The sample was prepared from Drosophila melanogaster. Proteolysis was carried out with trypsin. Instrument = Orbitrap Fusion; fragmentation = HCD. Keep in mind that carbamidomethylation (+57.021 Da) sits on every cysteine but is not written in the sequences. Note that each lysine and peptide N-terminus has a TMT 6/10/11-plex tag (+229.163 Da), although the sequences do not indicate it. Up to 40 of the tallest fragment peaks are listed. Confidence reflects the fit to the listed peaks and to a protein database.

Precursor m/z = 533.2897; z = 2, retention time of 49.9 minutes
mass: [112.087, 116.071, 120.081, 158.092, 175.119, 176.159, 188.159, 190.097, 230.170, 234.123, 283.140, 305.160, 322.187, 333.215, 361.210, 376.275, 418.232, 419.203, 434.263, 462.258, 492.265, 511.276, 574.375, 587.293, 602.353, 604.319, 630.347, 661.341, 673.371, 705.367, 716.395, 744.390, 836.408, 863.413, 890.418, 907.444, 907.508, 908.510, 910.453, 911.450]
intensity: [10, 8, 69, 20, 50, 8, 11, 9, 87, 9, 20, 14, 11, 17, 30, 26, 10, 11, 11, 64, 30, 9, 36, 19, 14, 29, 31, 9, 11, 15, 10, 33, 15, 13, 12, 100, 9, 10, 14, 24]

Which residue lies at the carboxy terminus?
The residue is arginine (R).

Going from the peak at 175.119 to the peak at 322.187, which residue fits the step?
For a gap of 147.068, the match is phenylalanine (F), with residue mass 147.068.

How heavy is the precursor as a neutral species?
Applying (m/z − 1.00728) × 2 yields 1064.565 Da.

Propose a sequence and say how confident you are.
{"MTPANFR": "firm"}

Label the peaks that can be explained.
112.087  Imm-R-NH3
120.081  Imm-F
158.092  y1-NH3+
175.119  y1+
230.170  cleaved tag
283.140  int. PAN
305.160  y2-NH3+
322.187  y2+
333.215  a1+
361.210  b1+
419.203  y3-NH3+
434.263  a2+
462.258  b2+
587.293  y5-NH3+
602.353  a4+
604.319  y5+
630.347  b4+
705.367  y6+
716.395  a5+
744.390  b5+

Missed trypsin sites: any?
No missed cleavages.